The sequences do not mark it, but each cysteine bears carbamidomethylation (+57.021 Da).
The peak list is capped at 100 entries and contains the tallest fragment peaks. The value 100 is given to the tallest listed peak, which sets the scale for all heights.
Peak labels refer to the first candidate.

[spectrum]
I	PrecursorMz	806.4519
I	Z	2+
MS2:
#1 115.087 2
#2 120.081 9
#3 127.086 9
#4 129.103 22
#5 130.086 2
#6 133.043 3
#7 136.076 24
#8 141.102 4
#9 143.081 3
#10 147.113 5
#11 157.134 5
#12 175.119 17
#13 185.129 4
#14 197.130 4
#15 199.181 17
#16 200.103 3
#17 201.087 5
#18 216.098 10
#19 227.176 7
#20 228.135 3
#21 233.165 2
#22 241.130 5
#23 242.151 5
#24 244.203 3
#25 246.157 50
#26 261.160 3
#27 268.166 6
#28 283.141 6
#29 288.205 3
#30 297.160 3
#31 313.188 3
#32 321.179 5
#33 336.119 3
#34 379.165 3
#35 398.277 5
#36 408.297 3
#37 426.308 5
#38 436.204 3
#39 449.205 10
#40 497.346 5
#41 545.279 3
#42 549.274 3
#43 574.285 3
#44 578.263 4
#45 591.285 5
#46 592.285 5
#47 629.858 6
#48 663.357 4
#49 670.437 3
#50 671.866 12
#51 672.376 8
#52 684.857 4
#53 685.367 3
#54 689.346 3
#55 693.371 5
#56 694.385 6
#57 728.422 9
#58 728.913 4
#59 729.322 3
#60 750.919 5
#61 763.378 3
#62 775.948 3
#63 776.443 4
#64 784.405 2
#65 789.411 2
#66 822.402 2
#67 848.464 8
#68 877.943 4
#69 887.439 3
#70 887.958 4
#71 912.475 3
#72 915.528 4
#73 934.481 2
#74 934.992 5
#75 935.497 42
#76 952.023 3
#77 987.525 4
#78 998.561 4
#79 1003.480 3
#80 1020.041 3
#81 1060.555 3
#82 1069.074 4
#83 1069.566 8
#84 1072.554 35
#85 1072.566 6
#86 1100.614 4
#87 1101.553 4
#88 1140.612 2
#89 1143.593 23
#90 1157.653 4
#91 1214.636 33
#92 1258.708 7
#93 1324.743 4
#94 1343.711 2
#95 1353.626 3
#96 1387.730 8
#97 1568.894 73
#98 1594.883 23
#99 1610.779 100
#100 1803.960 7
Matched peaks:
120.081	imm F
175.119	y1
199.181	a2
227.176	b2
246.157	y2
398.277	b3
684.857	y12-17(2+)
693.371	y12(2+)
848.464	y7
935.497	y8
1072.554	y9
1143.593	y10
1214.636	y11
ID: ILK(carb)AAHSFNLLDAR
Match probability: 85%
Could also be: (carb)-ILKAAHSFNLLDAR (5%)
These differ only in where the modification sits.
Theoretical neutral mass: 1610.8893 Da
Precursor error: -0.0 ppm
Intensity explained: 30%
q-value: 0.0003
Protein's organism: Enterobacter cloacae
Observed mass: 1610.889 Da

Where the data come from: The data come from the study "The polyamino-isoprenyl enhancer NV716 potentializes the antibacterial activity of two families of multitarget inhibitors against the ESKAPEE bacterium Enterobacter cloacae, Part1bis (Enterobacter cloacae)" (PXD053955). The sample was sourced from Enterobacter cloacae. Sample conditions: strain: ATCC 23355; material: cell lysate; extract: streptavidin enrichment of click-labelled proteins. Digest: trypsin. Data were collected on Q Exactive Plus. These are deconvoluted peaks, so an ion of higher charge, the precursor included, can appear at its 1+ m/z.